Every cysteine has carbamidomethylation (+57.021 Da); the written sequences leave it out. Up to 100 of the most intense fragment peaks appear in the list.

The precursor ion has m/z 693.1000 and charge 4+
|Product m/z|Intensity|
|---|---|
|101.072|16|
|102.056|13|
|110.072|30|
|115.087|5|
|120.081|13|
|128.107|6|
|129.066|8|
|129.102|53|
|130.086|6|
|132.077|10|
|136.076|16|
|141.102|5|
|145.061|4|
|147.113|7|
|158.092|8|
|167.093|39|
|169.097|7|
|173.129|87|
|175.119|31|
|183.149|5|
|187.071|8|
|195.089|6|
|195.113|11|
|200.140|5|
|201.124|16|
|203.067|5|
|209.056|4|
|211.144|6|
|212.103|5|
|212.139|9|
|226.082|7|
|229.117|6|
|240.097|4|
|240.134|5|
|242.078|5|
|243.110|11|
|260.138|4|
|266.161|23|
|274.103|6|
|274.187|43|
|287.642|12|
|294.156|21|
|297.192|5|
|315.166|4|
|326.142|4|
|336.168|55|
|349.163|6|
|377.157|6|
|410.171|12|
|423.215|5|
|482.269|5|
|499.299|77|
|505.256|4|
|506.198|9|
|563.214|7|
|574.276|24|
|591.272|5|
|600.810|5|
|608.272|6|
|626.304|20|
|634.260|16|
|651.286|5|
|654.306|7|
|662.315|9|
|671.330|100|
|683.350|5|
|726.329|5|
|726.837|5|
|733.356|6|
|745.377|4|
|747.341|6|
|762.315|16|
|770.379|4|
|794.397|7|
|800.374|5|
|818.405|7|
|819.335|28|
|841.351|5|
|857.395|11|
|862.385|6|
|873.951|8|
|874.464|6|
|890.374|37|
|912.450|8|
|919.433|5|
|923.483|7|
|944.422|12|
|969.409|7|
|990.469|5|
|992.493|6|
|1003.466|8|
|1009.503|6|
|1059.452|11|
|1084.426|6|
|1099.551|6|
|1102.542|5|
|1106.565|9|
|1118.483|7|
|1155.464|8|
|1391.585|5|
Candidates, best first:
- SINQQSGAHVELQRNPPPNSDPNLR picked at isotope +1, probability 75%
- SINQQ(+0.98)SGAHVELQRNPPPNSDPNLR, probability 10%
- SINQ(+0.98)QSGAHVELQRNPPPNSDPNLR, probability 5%
Protein's organism: Homo sapiens | Neutral mass: 2768.371 Da (M+1 peak)
Fragment annotation, assuming the first: 101.072 immonium Q, 102.056 immonium E, 110.072 immonium H, 158.092 y1-NH3, 173.129 a2, 175.119 y1, 201.124 b2, 315.166 b3, 482.269 y4-NH3, 499.299 y4, 505.256 y9(2+), 608.272 int PPPNSD, 683.350 y6-H2O, 873.951 y15(2+), 912.450 y8, 923.483 y16(2+), 992.493 y9-NH3, 1009.503 y9, 1099.551 y20(2+), 1106.565 y10

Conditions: The sample originates from Homo sapiens. Digestion enzyme: trypsin. Fragmentation mode: HCD.